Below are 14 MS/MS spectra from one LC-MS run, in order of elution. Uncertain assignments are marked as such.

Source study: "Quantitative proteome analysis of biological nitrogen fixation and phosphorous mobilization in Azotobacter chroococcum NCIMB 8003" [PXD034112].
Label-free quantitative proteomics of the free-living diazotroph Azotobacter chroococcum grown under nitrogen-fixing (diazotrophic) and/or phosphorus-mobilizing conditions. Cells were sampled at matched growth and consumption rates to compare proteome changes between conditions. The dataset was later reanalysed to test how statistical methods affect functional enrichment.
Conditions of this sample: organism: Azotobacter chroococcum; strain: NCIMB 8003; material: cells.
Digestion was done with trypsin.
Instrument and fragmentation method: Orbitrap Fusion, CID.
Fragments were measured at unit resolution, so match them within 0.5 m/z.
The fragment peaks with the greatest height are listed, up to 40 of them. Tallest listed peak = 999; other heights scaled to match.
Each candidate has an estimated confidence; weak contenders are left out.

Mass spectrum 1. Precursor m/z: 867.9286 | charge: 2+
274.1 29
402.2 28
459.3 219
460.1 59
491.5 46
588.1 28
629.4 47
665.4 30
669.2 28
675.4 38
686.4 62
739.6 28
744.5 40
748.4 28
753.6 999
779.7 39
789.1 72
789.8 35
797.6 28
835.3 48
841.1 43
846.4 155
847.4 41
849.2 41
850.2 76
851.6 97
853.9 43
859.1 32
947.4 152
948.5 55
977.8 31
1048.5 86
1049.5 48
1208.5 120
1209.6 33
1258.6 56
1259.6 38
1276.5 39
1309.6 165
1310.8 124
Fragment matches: {"y14++": 753.6, "y4+": 459.3, "y12+": 1309.6, "y8+": 846.4, "y9+": 947.4, "y12+ isotope": 1310.8, "y11+": 1208.5, "y10+": 1048.5, "y15++": 789.1, "y7+": 686.4, "y4+ isotope": 460.1, "b13-H2O+": 1258.6, "y9+ isotope": 948.5, "b10+": 1049.5, "y6+": 629.4, "y8+ isotope": 847.4, "b13+": 1276.5, "y11+ isotope": 1209.6, "p-H2O++": 859.1, "y2+": 274.1, "y3+": 402.2, "b7-H2O+": 669.2}
Best match: GTAPVTC[Carbamidomethyl]TTC[Carbamidomethyl]GGIGQVR (confident)
Observed mass: 1733.843 Da

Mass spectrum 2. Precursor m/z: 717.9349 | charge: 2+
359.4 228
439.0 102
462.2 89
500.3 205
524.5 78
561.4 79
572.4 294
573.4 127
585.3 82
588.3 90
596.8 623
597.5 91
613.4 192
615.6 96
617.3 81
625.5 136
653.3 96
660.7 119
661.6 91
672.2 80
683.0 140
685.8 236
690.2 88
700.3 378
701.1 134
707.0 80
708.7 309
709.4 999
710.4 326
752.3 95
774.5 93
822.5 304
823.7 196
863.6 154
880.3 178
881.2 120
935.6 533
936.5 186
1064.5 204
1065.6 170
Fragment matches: {"y6+": 709.4, "y10++": 596.8, "y8+": 935.6, "y6+ isotope": 710.4, "p-H2O++": 708.7, "y7+": 822.5, "y5+": 572.4, "y3+": 359.4, "b4+": 500.3, "y9+": 1064.5, "y7+ isotope": 823.7, "b5+": 613.4, "y8+ isotope": 936.5, "y9+ isotope": 1065.6, "b7+": 863.6, "y5+ isotope": 573.4}
Best match: LEKELLHNVALR (confident)
Observed mass: 1433.855 Da

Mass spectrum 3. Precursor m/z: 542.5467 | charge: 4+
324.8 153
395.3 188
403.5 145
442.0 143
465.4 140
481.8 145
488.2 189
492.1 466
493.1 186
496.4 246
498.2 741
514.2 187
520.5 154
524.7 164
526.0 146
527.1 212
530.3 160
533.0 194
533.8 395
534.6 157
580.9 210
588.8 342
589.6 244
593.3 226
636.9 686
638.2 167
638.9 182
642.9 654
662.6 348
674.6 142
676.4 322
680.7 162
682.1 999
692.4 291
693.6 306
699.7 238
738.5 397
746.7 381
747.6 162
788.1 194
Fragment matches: {"y14+++": 498.2, "y18+++": 642.9, "y14++": 746.7, "y12++": 662.6, "y11++ or b17+++": 588.8, "b7+": 676.4, "b10++": 496.4, "y9++": 481.8}
Best match: AGLPHTVPAM[Oxidation]TLNKVC[Carbamidomethyl]GSGLK (probable)
Observed mass: 2166.158 Da

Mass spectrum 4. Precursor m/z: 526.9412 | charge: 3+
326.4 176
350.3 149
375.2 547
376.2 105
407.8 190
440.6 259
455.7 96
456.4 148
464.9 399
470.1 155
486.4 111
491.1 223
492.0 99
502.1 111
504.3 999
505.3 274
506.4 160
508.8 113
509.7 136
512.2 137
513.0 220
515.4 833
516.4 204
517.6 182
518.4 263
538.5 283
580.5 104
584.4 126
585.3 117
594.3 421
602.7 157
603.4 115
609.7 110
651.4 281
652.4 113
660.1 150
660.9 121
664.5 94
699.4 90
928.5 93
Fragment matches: {"y4+": 504.3, "y3+": 375.2, "b11-H2O++ or b11-NH3++": 594.3, "b9++": 464.9, "b10++": 538.5, "y5+": 651.4, "y4+ isotope": 505.3, "b8++": 407.8, "y5++": 326.4, "b11++": 602.7, "b7++": 350.3, "b6+": 584.4, "y5+ isotope": 652.4, "y3+ isotope": 376.2, "b9-H2O++ or y12+++": 455.7, "b9+": 928.5, "b7+": 699.4}
Best match: TLRAAADDNFESLR (confident)
Observed mass: 1577.802 Da

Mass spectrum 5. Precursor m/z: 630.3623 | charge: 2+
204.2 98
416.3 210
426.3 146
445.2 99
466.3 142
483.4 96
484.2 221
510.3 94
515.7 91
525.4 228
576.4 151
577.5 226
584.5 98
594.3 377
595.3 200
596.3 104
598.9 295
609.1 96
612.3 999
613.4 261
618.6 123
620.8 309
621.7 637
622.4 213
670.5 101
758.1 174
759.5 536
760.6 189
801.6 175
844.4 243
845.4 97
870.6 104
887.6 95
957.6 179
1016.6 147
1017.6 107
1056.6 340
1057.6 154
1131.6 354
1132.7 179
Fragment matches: {"p-H2O++": 621.7, "y7+": 759.5, "y10+": 1131.6, "b9+": 1056.6, "b7+": 844.4, "b4-NH3+": 484.2, "y4+": 416.3, "y7+ isotope": 760.6, "b8+": 957.6, "y10+ isotope": 1132.7, "b9+ isotope": 1057.6, "y9+": 1016.6, "y9+ isotope": 1017.6, "y2+": 204.2, "b7+ isotope": 845.4, "b4-H2O+": 483.4, "y8+": 887.6}
Best match: KDEQPFVLVGK (confident)
Observed mass: 1258.710 Da

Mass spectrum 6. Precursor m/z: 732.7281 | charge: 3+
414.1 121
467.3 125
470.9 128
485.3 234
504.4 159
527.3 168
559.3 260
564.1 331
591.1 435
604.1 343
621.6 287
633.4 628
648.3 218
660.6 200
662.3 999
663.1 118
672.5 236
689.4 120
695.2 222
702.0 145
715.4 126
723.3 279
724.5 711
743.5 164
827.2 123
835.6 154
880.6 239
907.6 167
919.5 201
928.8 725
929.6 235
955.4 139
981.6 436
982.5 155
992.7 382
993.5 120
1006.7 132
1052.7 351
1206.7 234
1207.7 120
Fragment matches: {"y18+++": 662.3, "y17++": 928.8, "y18++": 992.7, "y10++": 564.1, "y11++": 621.6, "y5+": 485.3, "y19+++": 695.2, "y17-H2O++": 919.5, "b5+": 527.3, "y15++": 835.6, "b9+": 955.4, "y8++ or y13-H2O+++": 470.9, "y5-H2O+": 467.3, "y4+": 414.1}
Best match: LVKGEQNADDGEIWRAPGLK (probable)
Observed mass: 2195.162 Da

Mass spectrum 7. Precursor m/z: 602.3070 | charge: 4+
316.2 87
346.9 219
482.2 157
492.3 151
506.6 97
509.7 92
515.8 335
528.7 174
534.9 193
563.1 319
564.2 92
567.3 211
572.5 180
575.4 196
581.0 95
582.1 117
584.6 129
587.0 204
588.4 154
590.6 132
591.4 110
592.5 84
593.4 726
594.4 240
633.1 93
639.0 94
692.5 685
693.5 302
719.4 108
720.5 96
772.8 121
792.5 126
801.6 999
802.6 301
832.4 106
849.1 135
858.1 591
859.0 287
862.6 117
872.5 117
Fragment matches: {"b14++": 801.6, "y5+": 593.4, "y6+": 692.5, "b15++": 858.1, "b13+++": 515.8, "y6+ isotope": 693.5, "y5+ isotope": 594.4, "y6++": 346.9, "y5-H2O+": 575.4, "b12+++ or y9++": 482.2, "y4+": 492.3, "b15-H2O++": 849.1, "b14-H2O++": 792.5, "b13++": 772.8, "y8+": 862.6}
Best match: M[Oxidation]C[Carbamidomethyl]ATGHRPIC[Carbamidomethyl]QDTGIVTVFVK (probable)
Observed mass: 2405.199 Da

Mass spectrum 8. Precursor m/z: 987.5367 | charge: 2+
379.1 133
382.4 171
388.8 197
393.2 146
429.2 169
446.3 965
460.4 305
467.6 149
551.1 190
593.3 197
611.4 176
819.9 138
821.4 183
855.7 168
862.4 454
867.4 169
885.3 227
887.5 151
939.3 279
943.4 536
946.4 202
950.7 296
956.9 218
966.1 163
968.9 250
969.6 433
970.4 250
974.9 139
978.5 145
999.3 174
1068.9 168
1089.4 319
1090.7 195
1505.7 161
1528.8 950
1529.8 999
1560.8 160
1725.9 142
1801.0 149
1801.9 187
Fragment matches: {"b14+ isotope": 1529.8, "y4+": 446.3, "b14+": 1528.8, "b8+": 862.4, "b10+": 1089.4, "y8+": 885.3, "y9+": 999.3, "y8-H2O+": 867.4, "y4-NH3+": 429.2, "y13+": 1505.7, "p-H2O++": 978.5}
Best match: ARLGAYTEINPQVDTGIR (probable)
Observed mass: 1973.059 Da

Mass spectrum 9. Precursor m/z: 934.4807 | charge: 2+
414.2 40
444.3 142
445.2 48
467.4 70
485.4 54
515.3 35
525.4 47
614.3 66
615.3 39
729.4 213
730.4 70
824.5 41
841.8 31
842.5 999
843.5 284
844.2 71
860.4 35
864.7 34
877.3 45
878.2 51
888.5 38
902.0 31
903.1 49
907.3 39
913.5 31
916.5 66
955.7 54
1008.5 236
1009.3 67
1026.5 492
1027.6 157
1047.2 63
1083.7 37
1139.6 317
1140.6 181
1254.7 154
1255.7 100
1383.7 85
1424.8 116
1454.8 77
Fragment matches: {"y8+": 842.5, "b11+": 1026.5, "y11+": 1139.6, "y8+ isotope": 843.5, "b11-H2O+": 1008.5, "b8+": 729.4, "y11+ isotope": 1140.6, "b11+ isotope": 1027.6, "y12+": 1254.7, "y4+": 444.3, "b15+": 1424.8, "y12+ isotope": 1255.7, "y13+": 1383.7, "y14+": 1454.8, "b6-H2O+": 467.4, "b8+ isotope": 730.4, "b11-H2O+ isotope": 1009.3, "b7+": 614.3, "b6+": 485.4, "y4+ isotope": 445.2, "y8-H2O+": 824.5, "b5+": 414.2, "y5+": 515.3, "b10+": 913.5}
Best match: AASALAEDPSIPDDAPVTK (probable)
Observed mass: 1866.947 Da

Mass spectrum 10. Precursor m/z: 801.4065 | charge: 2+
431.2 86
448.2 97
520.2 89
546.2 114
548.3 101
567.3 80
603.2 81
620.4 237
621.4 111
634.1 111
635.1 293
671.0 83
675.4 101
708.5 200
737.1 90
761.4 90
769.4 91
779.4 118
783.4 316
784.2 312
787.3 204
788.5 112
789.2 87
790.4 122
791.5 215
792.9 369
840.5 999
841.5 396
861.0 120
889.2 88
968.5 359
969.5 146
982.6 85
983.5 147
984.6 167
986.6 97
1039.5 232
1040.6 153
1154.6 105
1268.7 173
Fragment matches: {"y7+": 840.5, "y7+ isotope": 841.5, "p-H2O++": 792.9, "y8+": 968.5, "y6+": 783.4, "y11++": 635.1, "y5+": 620.4, "y9+ or b9+": 1039.5, "y12++": 708.5, "y11+": 1268.7, "y8+ isotope": 969.5, "b4-NH3+": 546.2, "y5+ isotope": 621.4, "b5+": 634.1, "y10+": 1154.6, "b3+": 448.2, "y9++ or b9++": 520.2, "b3-NH3+": 431.2, "b8+": 982.6}
Best match: WFNDAKGYGFIQR (confident)
Observed mass: 1600.798 Da

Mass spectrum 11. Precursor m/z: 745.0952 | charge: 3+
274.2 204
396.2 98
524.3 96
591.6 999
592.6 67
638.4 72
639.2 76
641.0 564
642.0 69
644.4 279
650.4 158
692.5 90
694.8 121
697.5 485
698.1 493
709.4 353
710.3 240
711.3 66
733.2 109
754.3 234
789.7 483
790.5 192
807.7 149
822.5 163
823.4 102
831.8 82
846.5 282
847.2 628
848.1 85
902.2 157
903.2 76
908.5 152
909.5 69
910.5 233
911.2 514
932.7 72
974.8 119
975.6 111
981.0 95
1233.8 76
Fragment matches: {"y10++": 591.6, "y11++": 641.0, "y12++": 697.5, "y14++": 789.7, "b7-H2O+": 709.4, "y15++": 846.5, "y13++": 754.3, "y16++": 910.5, "y2+": 274.2, "b8-H2O+": 822.5, "y17+++": 650.4, "y17++": 974.8, "b4-H2O+": 396.2, "b5-H2O+": 524.3, "b18++": 981.0, "b6-H2O+": 638.4}
Best match: EGVQQNAILVPQQAVIRDVR (probable)
Observed mass: 2232.264 Da

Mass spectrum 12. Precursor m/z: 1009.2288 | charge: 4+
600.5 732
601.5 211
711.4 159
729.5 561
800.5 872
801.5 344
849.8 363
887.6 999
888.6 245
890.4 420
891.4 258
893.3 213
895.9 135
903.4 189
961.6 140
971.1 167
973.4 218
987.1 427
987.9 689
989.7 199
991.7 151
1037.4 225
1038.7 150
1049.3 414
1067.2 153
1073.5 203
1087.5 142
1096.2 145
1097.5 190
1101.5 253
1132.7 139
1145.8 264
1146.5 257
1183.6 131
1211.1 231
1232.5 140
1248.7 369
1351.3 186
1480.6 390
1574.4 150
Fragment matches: {"y9+": 887.6, "y8+": 800.5, "y6+": 600.5, "y7+": 729.5, "b7+": 890.4, "y29+++": 1049.3, "b25++": 1480.6, "y8+ isotope": 801.5, "b30+++": 1145.8, "b7+ isotope": 891.4, "y9+ isotope": 888.6, "y6+ isotope": 601.5, "b23++": 1351.3, "y27+++": 971.1, "y7-H2O+": 711.4, "b27++": 1574.4, "y30+++": 1087.5, "y22++": 1183.6}
Best match: YQLEQLDPHGEPFNPEHHQAMAMEESTSAEPGSVLK (probable)
Observed mass: 4032.886 Da

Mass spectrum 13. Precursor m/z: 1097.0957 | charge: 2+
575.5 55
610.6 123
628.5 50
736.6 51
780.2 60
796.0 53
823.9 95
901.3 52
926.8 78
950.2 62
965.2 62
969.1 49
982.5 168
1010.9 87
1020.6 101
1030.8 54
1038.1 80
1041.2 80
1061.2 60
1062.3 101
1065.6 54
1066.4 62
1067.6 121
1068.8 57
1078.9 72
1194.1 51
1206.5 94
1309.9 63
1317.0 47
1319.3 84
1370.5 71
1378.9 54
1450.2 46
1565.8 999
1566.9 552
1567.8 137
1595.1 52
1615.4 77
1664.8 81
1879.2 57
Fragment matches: {"y13+": 1565.8, "y13+ isotope": 1566.9, "y10+": 1206.5, "y14+": 1664.8, "y6+": 780.2, "b6+": 628.5}
Best match: ADKLTVPVYAQVQQMFAQR (probable)
Observed mass: 2192.177 Da

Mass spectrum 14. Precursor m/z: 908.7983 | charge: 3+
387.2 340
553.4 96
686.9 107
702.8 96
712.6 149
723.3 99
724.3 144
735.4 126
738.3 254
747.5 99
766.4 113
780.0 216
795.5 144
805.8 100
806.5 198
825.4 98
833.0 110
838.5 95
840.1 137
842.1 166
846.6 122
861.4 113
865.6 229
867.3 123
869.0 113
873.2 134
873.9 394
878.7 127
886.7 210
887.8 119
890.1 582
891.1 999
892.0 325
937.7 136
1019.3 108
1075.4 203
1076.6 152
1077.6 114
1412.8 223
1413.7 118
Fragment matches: {"y7+": 806.5, "y14-H2O++": 795.5, "y8+": 937.7, "y6+": 735.4, "y15++": 869.0}
Best match: IEQLYPFPEEELAEVMAPYTNLK (possible)
Observed mass: 2723.373 Da